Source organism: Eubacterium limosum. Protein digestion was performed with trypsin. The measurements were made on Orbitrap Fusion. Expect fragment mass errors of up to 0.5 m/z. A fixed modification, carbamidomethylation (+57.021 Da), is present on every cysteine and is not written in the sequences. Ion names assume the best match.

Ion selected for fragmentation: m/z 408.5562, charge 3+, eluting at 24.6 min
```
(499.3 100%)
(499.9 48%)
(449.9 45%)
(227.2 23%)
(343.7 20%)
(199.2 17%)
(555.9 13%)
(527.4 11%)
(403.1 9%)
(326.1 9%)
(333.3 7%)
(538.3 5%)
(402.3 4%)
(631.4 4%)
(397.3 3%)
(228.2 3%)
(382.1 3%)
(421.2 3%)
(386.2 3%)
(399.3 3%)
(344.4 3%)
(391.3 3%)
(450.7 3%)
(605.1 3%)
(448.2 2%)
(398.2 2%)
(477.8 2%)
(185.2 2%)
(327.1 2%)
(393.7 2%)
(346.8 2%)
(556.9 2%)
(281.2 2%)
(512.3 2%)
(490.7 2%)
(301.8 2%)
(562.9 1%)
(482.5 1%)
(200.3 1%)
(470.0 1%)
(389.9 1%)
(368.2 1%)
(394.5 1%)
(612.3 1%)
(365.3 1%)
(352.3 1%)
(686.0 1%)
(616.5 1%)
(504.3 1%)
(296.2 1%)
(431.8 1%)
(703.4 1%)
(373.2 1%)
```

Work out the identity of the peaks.
386.2 = y3 | 343.7 = y5++ | 449.9 = y7++ | 499.3 = y8++ | 555.9 = y9++ | 227.2 = b2 | 326.1 = b3 | 538.3 = b5 | 199.2 = a2

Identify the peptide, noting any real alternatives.
* IIVPDYHPNR (secure)

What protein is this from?
Nucleoside-diphosphate sugar epimerase/dehydratase (PTZ04_20190, A0ABT5UUZ1), residues 611 to 620; it is shared, with other genes numbering 1.

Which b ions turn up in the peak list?
b2, b3 and b5.

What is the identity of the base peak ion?
The ion observed at m/z 499.3 is y8++. It represents the last 8 residues (VPDYHPNR), charge 2+.